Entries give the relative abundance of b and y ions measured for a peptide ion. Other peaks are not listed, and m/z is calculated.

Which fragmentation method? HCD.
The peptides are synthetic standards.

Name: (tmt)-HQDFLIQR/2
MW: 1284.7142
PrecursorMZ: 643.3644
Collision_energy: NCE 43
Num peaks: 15
175.1190 95 y1+
303.1775 20 y2+
367.2291 45 b1+
379.1952 23 b4++
416.2616 15 y3+
435.7372 3 b5++
495.2877 16 b2+
529.3456 7 y4+
610.3146 100 b3+
676.4141 76 y5+
757.3831 51 b4+
791.4410 10 y6+
870.4671 23 b5+
919.4996 15 y7+
983.5512 3 b6+

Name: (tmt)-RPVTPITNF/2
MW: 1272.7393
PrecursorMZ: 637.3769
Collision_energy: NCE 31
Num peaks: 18
166.0863 14 y1+
280.1292 21 y2+
342.2237 9 b4++
381.1768 15 y3+
386.2713 18 b1+
390.7501 7 b5++
447.2921 46 b6++
494.2609 3 y4+
497.8160 58 b7++
554.8375 100 b8++
582.3925 8 b3+
591.3137 19 y5+
683.4402 21 b4+
692.3614 5 y6+
888.4825 4 y8+
893.5770 63 b6+
994.6247 38 b7+
1108.6676 14 b8+

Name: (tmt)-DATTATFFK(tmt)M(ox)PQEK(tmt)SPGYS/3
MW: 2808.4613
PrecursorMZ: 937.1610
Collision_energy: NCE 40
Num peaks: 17
269.1132 5 y2+
345.1971 100 b1+
416.2343 31 b2+
423.1874 10 y4+
517.2819 33 b3+
618.3297 29 b4+
689.3668 33 b5+
721.4082 36 b9++
790.4144 36 b6+
863.4659 6 y11++
867.4774 17 y6+
937.0001 17 y12++
937.4828 74 b7+
996.5200 8 y7+
1084.5513 20 b8+
1124.5785 6 y8+
1221.6312 21 y9+

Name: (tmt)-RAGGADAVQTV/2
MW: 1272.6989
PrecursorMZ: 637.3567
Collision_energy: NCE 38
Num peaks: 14
118.0863 11 y1+
219.1339 24 y2+
347.1925 4 y3+
379.2113 100 b6++
386.2713 2 b1+
414.7299 45 b7++
457.3084 2 b2+
464.2641 38 b8++
528.2934 72 b9++
578.8173 10 b10++
757.4154 44 b6+
828.4525 30 b7+
927.5209 32 b8+
1055.5795 12 b9+

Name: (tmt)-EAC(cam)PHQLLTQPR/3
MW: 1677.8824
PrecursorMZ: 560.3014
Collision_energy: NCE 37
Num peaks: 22
175.1190 9 y1+
272.1717 15 y2+
359.2128 10 b1+
400.2303 5 y3+
412.6998 35 b5++
430.2499 28 b2+
476.7290 51 b6++
496.7854 4 y8++
501.2780 25 y4+
533.2711 16 b7++
545.3118 4 y9++
589.8131 4 b8++
590.2806 100 b3+
614.3621 44 y5+
640.3370 1 b9++
687.3333 7 b4+
704.3662 2 b10++
727.4461 65 y6+
824.3922 15 b5+
855.5047 57 y7+
992.5636 9 y8+
1089.6163 4 y9+

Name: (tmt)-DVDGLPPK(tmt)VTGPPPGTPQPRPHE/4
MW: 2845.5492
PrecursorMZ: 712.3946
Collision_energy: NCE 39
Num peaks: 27
148.0604 17 y1+
285.1194 9 y2+
345.1971 49 b1+
382.1721 26 y3+
430.7223 8 y7++
444.2656 14 b2+
481.2462 3 y8++
538.2732 2 y4+
558.2833 4 y10++
559.2925 48 b3+
606.8096 5 y11++
616.3140 100 b4+
635.3260 51 y5+
640.8843 33 b8++
690.4186 17 b9++
729.3980 91 b5+
740.9424 18 b10++
763.3846 5 y6+
769.4531 56 b11++
817.9796 6 b12++
826.4508 5 b6+
860.4373 41 y7+
961.4850 3 y8+
1018.5065 9 y9+
1115.5592 27 y10+
1212.6119 10 y11+
1366.6863 2 y13+

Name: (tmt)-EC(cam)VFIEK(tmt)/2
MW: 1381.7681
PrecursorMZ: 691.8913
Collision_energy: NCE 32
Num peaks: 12
359.2128 84 b1+
376.2757 100 y1+
505.3183 69 y2+
519.2435 65 b2+
618.3119 63 b3+
618.4024 49 y3+
765.3802 38 b4+
765.4708 57 y4+
864.5392 30 y5+
878.4644 48 b5+
1007.5070 43 b6+
1024.5698 45 y6+

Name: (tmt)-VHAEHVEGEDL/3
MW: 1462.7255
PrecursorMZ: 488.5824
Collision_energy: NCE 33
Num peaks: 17
132.1019 35 y1+
233.6524 2 b2++
247.1288 18 y2+
269.1710 1 b3++
329.2386 5 b1+
333.6923 3 b4++
402.2217 100 b5++
451.7559 31 b6++
466.2975 7 b2+
516.2772 43 b7++
537.3347 6 b3+
544.7880 27 b8++
609.3093 26 b9++
666.3773 26 b4+
666.8227 54 b10++
803.4362 12 b5+
902.5046 3 b6+

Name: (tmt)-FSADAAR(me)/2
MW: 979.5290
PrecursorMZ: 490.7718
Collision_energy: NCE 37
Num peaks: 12
189.1346 100 y1+
260.1717 4 y2+
331.2088 87 y3+
377.2386 15 b1+
446.2358 5 y4+
464.2707 9 b2+
517.2729 6 y5+
535.3077 7 b3+
604.3049 19 y6+
650.3347 92 b4+
721.3718 43 b5+
792.4089 21 b6+

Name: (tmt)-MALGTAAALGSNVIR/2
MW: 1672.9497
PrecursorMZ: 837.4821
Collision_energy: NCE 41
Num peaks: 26
175.1190 73 y1+
288.2030 12 y2+
361.2107 100 b1+
387.2714 8 y3+
432.2478 91 b2+
501.3144 7 y4+
545.3318 32 b3+
588.3464 5 y5+
602.3533 25 b4+
645.3679 12 y6+
703.4010 30 b5+
758.4519 9 y7+
774.4381 32 b6+
829.4890 11 y8+
845.4752 43 b7+
900.5261 14 y9+
916.5123 44 b8+
971.5632 15 y10+
1029.5964 9 b9+
1072.6110 9 y11+
1086.6179 5 b10+
1129.6324 31 y12+
1173.6499 2 b11+
1242.7164 19 y13+
1287.6929 4 b12+
1313.7535 24 y14+

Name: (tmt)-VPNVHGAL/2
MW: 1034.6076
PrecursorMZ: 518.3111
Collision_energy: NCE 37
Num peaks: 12
132.1019 4 y1+
203.1390 1 y2+
329.2386 41 b1+
388.7345 41 b5++
397.2194 18 y4+
417.2452 70 b6++
426.2914 1 b2+
452.7637 17 b7++
540.3343 50 b3+
639.4027 100 b4+
707.3835 5 y7+
776.4617 2 b5+

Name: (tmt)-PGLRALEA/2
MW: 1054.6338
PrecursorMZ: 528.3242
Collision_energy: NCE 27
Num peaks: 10
219.0975 6 y2+
327.2230 20 b1+
332.1816 2 y3+
362.7370 8 b5++
384.2444 3 b2+
419.2790 17 b6++
483.8003 100 b7++
497.3285 4 b3+
559.3198 2 y5+
729.4254 3 y7+

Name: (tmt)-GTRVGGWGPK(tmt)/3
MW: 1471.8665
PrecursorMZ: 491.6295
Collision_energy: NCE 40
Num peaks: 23
237.1679 33 y2++
265.6786 4 y3++
272.6739 16 b3++
287.1917 7 b1+
350.7188 3 b5++
376.2757 72 y1+
379.2296 7 b6++
388.2393 9 b2+
472.2692 3 b7++
473.3285 100 y2+
500.7799 11 b8++
530.3500 72 y3+
549.3063 6 b9++
593.8483 3 y9++
700.4304 1 b5+
716.4293 9 y4+
757.4518 7 b6+
773.4507 8 y5+
830.4722 17 y6+
929.5406 8 y7+
943.5311 4 b7+
1000.5526 8 b8+
1097.6053 2 b9+

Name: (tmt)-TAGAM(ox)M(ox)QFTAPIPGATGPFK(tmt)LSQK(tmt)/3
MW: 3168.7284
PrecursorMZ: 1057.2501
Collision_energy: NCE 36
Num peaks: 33
331.2179 10 b1+
376.2757 11 y1+
402.2550 10 b2+
459.2765 8 b3+
504.3343 6 y2+
530.3136 21 b4+
591.3663 15 y3+
653.4184 11 y7++
677.3490 20 b5+
681.9291 16 y8++
704.4504 12 y4+
732.4529 10 y9++
767.9715 5 y10++
796.4822 3 y11++
845.0086 100 y12++
901.5507 2 y13++
950.0770 19 y14++
952.4429 6 b7+
985.5956 11 y15++
1061.7083 5 y5+
1109.6537 2 y17++
1200.5591 4 b9+
1271.5962 7 b10+
1305.8295 7 y7+
1333.7080 1 b22++
1362.8510 11 y8+
1463.8987 7 y9+
1481.7330 2 b12+
1534.9358 7 y10+
1591.9572 4 y11+
1689.0100 31 y12+
1802.0940 1 y13+
1899.1469 6 y14+